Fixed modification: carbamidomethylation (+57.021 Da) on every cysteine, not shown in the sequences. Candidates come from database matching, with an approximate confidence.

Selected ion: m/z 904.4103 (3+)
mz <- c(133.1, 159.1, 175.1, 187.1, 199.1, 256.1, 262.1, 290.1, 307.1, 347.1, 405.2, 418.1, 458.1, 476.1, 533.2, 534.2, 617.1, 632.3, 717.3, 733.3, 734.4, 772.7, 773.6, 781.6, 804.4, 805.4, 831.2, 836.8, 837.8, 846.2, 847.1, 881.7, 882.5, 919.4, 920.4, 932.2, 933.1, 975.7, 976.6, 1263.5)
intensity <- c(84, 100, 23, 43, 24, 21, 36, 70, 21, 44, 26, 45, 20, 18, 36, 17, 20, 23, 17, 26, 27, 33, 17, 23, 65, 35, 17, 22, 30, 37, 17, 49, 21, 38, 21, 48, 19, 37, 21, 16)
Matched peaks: 175.1 -> y1 +R, 405.2 -> y3 +TE, 533.2 -> y4 +Q, 632.3 -> y5 +V, 733.3 -> y6 +T, 804.4 -> y7 +A, 919.4 -> y8 +D, 617.1 -> y11(2+) +GKQ, 717.3 -> y13(2+) +NS, 781.6 -> y14(2+) +Q, 846.2 -> y15(2+) +E, 881.7 -> y16(2+) +A, 932.2 -> y17(2+) +T, 975.7 -> y18(2+) +S, 1263.5 -> y23(2+), 187.1 -> b2 +SV, 347.1 -> b3 +C, 476.1 -> b4 +E, 458.1 -> b4-H2O, 831.2 -> b8-H2O, 159.1 -> a2, 734.4 -> a7, 534.2 -> y4 iso1, 805.4 -> y7 iso1, 920.4 -> y8 iso1
Best candidate: SVCEQGTSTAEQNSGKQDATVQTER
P(correct): 99%
Also possible: none found
PTMs: only the fixed ones
Formula: C105H175N35O47S
Precursor mass error: -0.4 ppm
Backbone bonds with an ion: 17 of 24
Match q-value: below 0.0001
Neutral mass: 2710.209 Da
Order not shown by the fragments: S1-V2, Q5-T7, N13-S14, G15-Q17, T23-E24

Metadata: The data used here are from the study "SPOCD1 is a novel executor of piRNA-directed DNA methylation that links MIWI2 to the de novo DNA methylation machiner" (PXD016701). Biological source: Mus musculus. Experimental condition: material: foetal testis; time: embryonic day 16.5; genotype: Spocd1 HA-tagged (Spocd1HA/+); treatment: benzonase; extract: anti-HA immunoprecipitation. Cleavage enzyme: trypsin. Instrument and fragmentation method: Orbitrap Fusion Lumos, HCD. The fragment scans are low resolution (about ±0.5 m/z).